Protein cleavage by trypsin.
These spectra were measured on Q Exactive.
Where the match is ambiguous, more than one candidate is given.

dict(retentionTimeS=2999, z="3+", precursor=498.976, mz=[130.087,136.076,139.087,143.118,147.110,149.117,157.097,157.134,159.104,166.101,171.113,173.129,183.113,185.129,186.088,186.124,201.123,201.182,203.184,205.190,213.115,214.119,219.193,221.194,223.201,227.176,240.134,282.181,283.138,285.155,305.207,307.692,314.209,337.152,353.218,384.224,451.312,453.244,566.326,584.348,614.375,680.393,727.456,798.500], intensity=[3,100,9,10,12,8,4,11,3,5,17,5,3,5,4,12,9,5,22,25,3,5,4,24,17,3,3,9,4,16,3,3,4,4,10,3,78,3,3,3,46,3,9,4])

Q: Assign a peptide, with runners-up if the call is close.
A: VANVSLLALYK[iTRAQ8plex] - 99%

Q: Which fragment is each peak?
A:
136.08: imm. Y
143.12: a2
157.13: internal LA-CO
171.11: b2
173.13: internal SL-CO
183.11: internal SL-H2O
185.13: internal LA
186.09: internal AN
186.12: internal NV-CO
201.12: internal SL
214.12: internal NV
227.18: internal LL
285.16: b3
307.69: y2 2+
314.21: internal SLL
384.22: b4
451.31: y1
453.24: b5-H2O
566.33: b6-H2O
584.35: b6
614.38: y2
680.39: b7-NH3
727.46: y3
798.50: y4